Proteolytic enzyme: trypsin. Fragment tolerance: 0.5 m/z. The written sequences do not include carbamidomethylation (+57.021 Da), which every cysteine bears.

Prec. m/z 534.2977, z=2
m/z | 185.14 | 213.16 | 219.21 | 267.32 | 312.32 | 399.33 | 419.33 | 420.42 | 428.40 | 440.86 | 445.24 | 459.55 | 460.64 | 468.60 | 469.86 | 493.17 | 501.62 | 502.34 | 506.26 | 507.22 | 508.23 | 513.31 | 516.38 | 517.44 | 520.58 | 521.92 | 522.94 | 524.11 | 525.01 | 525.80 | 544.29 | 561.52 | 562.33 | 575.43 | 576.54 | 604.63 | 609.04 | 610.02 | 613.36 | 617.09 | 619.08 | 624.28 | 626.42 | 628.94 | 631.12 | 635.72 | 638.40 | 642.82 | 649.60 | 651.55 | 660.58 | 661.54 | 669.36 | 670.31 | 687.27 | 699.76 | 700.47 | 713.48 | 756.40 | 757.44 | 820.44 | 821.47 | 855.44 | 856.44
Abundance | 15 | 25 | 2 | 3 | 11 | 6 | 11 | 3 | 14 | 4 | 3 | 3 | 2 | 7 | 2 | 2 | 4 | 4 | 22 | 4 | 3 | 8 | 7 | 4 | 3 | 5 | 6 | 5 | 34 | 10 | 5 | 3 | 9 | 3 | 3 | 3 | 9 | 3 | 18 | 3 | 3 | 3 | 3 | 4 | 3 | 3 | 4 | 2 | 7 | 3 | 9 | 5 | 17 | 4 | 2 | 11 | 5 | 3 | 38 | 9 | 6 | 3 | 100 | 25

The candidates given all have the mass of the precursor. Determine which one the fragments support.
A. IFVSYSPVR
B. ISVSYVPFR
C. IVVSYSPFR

The answer is IVVSYSPFR, option C.

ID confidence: near certain, 99%
Identified fragments:
- 855.44: y7
- 756.40: y6
- 525.01: precursor-H2O²⁺
- 856.44: y7+i
- 213.16: b2
- 506.26: y4
- 669.36: y5
- 185.14: a2
- 428.40: y7²⁺
- 419.33: y3
- 312.32: b3
- 562.33: b5
- 757.44: y6+i
- 399.33: b4
- 544.29: b5-H2O
- 670.31: y5+i
- 507.22: y4+i
- 420.42: y3+i